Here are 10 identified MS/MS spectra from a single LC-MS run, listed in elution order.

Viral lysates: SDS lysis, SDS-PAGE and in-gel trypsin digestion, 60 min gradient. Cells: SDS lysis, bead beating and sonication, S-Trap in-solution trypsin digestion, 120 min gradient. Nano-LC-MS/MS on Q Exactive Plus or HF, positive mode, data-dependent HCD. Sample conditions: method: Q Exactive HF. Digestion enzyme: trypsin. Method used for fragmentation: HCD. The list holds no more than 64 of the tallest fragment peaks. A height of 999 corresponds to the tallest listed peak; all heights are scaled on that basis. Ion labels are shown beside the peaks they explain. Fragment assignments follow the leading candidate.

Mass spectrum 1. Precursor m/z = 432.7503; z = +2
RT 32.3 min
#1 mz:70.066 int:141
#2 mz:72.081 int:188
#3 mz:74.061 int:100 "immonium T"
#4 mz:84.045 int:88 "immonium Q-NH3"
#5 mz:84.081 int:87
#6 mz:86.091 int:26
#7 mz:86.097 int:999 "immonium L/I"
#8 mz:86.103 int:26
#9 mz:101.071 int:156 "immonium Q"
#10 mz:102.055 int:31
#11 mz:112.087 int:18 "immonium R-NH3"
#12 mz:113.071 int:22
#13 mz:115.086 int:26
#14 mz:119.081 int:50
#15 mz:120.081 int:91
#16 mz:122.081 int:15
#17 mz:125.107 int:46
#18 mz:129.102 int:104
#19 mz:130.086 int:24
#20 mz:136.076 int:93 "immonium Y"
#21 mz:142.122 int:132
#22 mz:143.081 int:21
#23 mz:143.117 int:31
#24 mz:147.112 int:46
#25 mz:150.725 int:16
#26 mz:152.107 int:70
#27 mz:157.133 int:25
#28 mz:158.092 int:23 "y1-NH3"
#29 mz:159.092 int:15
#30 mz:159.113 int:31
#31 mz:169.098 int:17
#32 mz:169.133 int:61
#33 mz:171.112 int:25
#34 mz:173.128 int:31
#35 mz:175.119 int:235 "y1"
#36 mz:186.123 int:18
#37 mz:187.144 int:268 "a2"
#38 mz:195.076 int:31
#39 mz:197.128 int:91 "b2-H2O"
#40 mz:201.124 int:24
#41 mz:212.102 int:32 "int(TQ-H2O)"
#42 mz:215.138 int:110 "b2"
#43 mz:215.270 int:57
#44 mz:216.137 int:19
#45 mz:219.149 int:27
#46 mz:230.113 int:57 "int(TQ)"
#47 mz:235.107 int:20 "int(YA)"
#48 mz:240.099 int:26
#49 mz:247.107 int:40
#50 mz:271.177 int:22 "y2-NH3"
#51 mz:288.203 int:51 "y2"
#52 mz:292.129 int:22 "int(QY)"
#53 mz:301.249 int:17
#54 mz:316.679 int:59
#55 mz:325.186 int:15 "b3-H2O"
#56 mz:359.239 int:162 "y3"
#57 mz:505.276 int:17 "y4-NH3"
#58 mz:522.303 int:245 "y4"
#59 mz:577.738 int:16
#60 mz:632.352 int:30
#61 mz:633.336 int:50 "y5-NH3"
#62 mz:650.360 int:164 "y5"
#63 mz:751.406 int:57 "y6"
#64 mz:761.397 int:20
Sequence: LTQYAIR - 0.99
Chemical formula: C39H65N11O11; Calculated monoisotopic mass: 863.4865 Da

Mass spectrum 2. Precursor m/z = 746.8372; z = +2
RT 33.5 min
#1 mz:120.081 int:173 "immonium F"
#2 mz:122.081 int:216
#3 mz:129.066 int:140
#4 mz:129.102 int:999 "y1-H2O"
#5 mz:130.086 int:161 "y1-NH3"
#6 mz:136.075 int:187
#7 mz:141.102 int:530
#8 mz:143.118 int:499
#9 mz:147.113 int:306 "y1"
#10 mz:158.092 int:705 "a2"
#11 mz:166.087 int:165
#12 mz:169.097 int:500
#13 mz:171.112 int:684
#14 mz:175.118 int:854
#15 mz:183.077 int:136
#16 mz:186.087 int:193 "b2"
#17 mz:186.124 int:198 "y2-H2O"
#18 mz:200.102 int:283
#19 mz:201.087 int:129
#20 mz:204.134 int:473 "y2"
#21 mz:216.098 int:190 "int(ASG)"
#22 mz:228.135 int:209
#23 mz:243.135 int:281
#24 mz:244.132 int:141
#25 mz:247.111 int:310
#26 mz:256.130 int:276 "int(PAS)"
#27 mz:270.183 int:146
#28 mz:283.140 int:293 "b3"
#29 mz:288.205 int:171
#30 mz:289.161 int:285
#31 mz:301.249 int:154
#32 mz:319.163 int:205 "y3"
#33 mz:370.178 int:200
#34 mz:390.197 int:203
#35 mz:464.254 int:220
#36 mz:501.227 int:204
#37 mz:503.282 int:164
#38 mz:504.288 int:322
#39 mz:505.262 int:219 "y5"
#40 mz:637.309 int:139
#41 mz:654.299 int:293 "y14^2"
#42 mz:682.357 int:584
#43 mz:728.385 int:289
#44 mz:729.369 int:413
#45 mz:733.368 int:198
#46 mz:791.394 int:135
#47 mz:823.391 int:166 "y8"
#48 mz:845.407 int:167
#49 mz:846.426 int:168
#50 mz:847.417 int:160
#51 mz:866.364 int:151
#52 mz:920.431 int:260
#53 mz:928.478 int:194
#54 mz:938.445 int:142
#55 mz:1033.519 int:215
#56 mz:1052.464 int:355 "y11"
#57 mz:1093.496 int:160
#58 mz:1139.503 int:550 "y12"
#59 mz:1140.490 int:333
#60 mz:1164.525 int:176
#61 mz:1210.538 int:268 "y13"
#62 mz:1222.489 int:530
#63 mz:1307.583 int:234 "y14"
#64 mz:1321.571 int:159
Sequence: NAPASGGDNGFSVDGK - 0.99
Chemical formula: C61H93N19O25; Calculated monoisotopic mass: 1491.6590 Da

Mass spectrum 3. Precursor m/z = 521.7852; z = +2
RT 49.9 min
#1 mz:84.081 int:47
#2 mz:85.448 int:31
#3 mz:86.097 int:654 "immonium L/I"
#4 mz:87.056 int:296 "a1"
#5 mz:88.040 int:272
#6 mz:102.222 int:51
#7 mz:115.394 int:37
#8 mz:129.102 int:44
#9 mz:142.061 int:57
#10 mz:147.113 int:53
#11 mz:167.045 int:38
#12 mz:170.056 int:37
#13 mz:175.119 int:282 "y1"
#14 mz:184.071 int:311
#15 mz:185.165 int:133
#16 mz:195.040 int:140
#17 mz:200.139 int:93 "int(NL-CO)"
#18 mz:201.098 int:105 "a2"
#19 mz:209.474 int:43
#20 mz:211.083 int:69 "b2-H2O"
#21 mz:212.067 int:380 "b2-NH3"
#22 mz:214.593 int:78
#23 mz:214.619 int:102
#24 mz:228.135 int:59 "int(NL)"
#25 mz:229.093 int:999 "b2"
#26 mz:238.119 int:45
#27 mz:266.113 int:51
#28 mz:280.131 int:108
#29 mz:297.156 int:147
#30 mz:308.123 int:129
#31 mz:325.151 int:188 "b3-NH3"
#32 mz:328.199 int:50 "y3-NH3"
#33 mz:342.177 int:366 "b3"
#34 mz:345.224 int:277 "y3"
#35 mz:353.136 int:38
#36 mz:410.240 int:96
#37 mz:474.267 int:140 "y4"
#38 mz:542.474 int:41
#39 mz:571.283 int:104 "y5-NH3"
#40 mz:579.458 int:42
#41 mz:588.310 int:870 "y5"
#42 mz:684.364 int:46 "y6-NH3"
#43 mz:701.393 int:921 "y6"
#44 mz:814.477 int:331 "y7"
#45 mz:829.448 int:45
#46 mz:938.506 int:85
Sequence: NNLLNEGIR - 0.99
Chemical formula: C43H75N15O15; Calculated monoisotopic mass: 1041.5567 Da

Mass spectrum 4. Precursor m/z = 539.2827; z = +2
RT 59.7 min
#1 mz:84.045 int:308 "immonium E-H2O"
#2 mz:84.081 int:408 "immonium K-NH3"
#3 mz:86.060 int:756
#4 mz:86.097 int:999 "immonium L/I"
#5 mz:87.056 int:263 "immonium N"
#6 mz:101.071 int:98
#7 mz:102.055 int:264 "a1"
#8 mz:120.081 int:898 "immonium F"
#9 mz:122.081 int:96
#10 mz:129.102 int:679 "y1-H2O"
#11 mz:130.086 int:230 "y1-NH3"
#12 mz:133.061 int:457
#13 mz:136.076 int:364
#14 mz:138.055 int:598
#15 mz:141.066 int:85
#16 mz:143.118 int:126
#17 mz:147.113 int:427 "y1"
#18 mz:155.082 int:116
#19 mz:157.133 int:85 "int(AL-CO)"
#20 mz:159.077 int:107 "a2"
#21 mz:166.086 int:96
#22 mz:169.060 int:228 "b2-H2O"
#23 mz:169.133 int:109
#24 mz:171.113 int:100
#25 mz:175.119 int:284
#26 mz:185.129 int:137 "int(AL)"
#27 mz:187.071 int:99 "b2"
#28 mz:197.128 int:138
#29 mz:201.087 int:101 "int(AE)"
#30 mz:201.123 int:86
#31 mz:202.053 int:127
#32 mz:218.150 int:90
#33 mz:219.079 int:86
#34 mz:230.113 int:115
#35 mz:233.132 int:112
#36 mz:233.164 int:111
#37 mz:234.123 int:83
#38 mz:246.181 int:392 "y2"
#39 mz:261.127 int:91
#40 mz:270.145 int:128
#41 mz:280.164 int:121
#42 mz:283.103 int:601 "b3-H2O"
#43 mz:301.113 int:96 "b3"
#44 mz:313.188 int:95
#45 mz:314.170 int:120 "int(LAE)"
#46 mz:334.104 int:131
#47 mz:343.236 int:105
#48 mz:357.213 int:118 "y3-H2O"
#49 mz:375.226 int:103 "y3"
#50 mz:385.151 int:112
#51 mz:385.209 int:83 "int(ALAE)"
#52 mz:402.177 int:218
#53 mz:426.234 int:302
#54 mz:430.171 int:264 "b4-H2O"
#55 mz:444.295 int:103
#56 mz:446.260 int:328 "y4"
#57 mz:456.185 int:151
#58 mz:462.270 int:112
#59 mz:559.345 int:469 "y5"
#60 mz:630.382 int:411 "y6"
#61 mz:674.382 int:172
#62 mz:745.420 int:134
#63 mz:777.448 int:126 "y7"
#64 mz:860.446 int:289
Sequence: EGNFALAEVK - 0.99
Chemical formula: C48H76N12O16; Calculated monoisotopic mass: 1076.5502 Da

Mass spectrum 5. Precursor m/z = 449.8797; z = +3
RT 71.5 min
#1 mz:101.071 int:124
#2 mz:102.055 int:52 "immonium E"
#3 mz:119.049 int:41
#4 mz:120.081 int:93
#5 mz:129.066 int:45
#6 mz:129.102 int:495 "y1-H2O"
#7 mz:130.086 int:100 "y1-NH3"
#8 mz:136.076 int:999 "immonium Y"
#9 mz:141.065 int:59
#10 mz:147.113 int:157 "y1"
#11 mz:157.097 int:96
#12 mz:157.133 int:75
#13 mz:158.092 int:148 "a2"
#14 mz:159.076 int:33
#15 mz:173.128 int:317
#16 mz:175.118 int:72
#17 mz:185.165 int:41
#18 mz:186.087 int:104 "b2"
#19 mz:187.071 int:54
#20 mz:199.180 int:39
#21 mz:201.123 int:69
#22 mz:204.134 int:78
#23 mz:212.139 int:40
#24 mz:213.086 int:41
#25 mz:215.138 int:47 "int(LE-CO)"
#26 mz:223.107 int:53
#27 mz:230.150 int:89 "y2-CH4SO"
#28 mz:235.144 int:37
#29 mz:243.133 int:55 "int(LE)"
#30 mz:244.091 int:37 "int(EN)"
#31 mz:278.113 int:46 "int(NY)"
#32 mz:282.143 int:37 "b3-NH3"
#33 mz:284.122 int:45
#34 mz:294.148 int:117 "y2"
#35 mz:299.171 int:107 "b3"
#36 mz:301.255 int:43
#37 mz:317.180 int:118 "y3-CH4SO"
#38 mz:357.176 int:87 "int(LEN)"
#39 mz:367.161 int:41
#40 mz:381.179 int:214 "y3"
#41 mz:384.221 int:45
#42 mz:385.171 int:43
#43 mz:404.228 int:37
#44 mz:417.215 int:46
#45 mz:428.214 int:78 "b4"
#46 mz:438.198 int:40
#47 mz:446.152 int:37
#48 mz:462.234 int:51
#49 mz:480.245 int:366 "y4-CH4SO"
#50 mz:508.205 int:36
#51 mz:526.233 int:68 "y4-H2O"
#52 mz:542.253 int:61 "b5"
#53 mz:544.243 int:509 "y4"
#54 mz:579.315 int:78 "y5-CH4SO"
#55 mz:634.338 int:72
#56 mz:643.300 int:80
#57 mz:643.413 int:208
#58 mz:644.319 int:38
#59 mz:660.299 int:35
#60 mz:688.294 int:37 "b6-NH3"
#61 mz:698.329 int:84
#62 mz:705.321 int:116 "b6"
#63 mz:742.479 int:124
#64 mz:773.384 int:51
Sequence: NALENYVYSM(ox)K - 0.99
Chemical formula: C59H90N14O20S; Calculated monoisotopic mass: 1346.6177 Da

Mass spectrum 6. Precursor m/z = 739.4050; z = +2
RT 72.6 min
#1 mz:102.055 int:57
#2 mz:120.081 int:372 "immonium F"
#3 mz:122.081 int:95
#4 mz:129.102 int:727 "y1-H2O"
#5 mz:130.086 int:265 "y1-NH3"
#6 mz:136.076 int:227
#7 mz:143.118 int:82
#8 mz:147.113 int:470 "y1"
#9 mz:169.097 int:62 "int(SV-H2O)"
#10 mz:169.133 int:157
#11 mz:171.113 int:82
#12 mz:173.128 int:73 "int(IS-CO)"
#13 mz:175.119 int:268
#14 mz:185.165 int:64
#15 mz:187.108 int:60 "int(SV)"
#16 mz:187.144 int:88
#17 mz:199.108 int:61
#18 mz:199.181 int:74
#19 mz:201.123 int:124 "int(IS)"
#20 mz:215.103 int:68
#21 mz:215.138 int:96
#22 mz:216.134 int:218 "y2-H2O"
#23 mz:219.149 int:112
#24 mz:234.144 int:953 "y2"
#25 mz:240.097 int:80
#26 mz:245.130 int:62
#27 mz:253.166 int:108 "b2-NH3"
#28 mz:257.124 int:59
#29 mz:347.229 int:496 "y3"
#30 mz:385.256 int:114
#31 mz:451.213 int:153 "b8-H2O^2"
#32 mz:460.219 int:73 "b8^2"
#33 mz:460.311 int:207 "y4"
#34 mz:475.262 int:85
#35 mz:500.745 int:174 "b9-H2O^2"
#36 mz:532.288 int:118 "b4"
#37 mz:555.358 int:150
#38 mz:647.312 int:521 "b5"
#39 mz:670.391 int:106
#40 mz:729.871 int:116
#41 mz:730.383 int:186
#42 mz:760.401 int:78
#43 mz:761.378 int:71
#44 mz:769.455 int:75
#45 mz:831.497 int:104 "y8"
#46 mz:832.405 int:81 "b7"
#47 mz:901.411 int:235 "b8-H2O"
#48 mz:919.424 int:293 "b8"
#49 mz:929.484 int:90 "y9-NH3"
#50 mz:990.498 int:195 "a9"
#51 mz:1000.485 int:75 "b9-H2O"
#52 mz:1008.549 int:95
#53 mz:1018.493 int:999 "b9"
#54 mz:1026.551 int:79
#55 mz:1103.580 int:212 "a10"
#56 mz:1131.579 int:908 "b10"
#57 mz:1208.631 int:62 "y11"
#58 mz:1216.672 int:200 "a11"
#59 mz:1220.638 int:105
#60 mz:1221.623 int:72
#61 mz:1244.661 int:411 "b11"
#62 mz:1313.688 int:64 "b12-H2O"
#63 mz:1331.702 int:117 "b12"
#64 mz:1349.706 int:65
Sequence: LRFDDNASVIISK - 0.99
Chemical formula: C65H108N18O21; Calculated monoisotopic mass: 1476.7936 Da

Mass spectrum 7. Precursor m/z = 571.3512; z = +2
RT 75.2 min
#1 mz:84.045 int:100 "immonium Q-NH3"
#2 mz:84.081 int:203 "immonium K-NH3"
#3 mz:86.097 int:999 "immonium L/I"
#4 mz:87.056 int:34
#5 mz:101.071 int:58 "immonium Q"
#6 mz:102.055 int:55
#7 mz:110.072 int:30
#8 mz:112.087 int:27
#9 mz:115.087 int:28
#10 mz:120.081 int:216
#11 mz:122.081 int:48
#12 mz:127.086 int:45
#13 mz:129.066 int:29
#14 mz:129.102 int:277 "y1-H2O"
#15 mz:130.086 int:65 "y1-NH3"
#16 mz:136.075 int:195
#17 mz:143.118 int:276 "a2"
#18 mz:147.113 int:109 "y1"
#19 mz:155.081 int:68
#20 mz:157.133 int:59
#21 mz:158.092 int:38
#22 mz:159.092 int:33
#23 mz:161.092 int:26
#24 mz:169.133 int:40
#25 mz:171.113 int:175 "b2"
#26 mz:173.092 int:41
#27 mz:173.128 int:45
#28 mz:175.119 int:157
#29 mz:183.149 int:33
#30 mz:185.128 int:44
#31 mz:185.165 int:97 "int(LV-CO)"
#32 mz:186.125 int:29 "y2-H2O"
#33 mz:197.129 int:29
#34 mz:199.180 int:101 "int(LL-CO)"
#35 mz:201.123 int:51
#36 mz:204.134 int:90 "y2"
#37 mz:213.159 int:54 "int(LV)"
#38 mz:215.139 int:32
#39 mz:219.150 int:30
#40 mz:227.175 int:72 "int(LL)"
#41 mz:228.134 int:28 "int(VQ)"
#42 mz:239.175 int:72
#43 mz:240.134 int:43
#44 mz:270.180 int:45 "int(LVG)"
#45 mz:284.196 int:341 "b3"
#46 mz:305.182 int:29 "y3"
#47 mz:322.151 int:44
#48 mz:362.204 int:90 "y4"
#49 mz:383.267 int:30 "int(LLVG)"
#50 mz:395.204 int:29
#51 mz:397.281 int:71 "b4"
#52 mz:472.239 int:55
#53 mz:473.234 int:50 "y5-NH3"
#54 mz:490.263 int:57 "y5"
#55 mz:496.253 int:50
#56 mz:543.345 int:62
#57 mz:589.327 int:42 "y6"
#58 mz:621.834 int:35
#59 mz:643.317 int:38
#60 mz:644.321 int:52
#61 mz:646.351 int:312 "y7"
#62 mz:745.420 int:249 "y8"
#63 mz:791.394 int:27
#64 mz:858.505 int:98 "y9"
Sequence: GLLLVGVQGTGK - 0.99
Chemical formula: C51H92N14O15; Calculated monoisotopic mass: 1140.6867 Da

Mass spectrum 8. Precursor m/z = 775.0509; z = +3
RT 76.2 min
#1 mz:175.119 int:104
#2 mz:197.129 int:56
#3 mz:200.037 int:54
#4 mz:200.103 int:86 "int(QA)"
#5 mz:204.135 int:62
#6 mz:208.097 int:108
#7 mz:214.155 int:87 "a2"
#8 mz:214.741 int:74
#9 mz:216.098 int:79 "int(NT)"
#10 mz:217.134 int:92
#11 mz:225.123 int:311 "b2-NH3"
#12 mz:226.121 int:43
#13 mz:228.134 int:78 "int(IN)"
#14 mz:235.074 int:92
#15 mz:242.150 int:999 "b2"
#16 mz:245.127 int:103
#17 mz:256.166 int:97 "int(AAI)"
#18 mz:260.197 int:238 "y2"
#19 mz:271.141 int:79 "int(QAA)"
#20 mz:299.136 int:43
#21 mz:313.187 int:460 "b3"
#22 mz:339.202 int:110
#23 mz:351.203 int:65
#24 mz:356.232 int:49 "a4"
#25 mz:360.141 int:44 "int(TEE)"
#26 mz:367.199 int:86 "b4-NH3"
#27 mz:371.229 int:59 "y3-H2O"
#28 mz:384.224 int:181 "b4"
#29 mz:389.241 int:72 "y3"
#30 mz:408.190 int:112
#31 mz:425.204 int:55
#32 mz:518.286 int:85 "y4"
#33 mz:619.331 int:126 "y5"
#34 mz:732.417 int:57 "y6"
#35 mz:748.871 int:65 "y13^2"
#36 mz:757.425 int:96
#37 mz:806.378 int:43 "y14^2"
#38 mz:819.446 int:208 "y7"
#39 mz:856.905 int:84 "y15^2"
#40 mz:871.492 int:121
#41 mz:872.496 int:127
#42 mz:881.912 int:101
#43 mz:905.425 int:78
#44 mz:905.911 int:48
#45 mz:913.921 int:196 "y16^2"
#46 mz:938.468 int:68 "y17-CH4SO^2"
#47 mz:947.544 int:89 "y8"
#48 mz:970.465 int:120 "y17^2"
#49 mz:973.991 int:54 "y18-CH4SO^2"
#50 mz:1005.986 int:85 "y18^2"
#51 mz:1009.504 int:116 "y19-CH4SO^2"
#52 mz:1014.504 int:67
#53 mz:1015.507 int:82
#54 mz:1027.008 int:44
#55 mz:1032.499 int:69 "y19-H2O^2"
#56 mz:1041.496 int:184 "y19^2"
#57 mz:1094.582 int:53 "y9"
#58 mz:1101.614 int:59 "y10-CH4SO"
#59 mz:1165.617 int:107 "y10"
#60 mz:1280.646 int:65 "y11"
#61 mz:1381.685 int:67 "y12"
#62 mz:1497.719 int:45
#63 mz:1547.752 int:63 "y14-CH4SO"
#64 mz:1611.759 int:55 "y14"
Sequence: LQAAINTDDTDAM(ox)KSLTEEIK - 0.99
Chemical formula: C96H163N25O39S; Calculated monoisotopic mass: 2322.1261 Da

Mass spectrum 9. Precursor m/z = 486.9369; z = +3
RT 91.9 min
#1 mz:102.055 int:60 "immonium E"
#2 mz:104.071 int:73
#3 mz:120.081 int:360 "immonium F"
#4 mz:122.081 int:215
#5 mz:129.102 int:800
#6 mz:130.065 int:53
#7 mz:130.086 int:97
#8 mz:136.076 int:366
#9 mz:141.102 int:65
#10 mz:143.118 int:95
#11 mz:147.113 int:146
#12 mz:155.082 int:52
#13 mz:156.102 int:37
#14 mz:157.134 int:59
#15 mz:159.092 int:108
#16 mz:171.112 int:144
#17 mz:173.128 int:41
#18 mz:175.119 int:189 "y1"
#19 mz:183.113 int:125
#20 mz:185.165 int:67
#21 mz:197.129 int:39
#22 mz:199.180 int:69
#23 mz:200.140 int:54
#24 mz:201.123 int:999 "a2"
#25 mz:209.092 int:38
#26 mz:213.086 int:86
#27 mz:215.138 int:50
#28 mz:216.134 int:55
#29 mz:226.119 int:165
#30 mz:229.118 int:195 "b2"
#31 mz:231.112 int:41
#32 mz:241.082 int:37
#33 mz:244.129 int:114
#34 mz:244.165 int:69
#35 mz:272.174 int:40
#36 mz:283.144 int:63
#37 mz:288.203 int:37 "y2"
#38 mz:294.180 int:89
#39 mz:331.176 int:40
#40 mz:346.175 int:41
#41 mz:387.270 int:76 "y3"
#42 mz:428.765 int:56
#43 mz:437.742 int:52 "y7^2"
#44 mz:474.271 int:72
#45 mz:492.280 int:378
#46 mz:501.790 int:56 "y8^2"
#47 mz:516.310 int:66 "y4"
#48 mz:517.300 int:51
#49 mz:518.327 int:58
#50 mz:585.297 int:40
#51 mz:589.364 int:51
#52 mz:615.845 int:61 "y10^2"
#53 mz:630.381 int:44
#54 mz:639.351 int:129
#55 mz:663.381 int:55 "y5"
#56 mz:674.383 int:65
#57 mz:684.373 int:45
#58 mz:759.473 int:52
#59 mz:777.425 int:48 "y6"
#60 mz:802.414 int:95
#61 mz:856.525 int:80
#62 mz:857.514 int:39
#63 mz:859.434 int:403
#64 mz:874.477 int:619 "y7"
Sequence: DLLDKPNFEVIR - 0.99
Chemical formula: C66H107N17O20; Calculated monoisotopic mass: 1457.7878 Da
Looks chimeric with: IGYFPTFK [z=2] - 147.113 y1, 171.112 b2, 294.180 y2, 492.280 y4, 639.351 y5, 802.414 y6, 859.434 y7

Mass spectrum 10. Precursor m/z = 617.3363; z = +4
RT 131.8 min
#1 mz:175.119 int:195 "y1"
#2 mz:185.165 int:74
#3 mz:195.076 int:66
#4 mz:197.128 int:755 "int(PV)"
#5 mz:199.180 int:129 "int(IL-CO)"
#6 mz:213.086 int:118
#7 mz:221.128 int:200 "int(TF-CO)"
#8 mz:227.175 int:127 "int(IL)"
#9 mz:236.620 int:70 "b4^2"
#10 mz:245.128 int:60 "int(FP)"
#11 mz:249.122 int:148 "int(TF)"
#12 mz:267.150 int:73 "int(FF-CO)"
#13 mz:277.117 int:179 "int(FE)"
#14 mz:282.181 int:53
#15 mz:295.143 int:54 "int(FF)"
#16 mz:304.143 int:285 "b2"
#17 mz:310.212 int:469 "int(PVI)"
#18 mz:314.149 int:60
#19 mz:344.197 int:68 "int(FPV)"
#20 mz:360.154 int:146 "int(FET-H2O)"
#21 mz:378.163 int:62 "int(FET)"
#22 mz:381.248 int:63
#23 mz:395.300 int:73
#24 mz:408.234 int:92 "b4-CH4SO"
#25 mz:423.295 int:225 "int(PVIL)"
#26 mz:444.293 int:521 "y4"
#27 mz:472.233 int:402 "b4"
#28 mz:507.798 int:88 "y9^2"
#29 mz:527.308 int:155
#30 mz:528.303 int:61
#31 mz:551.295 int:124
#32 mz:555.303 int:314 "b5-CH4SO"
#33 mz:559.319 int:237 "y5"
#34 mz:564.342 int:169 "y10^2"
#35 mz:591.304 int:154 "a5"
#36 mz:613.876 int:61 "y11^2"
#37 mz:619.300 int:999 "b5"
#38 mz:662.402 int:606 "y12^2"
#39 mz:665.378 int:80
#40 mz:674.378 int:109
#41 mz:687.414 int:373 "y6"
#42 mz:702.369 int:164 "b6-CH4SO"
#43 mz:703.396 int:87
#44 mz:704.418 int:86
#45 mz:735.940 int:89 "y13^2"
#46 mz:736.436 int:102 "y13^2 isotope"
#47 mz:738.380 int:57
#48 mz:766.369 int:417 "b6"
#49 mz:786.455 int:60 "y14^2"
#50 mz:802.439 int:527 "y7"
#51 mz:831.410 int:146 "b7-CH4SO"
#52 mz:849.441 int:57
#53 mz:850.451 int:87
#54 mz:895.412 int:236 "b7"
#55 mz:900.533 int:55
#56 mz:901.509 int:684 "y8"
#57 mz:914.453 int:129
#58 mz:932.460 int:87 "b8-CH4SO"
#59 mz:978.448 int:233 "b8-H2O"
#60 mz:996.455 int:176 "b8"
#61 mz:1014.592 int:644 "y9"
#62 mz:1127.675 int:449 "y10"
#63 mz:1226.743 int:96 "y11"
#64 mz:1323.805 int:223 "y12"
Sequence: RM(ox)PAFFETFPVILVDKDGIVR - 0.99
Chemical formula: C115H180N28O30S; Calculated monoisotopic mass: 2465.3141 Da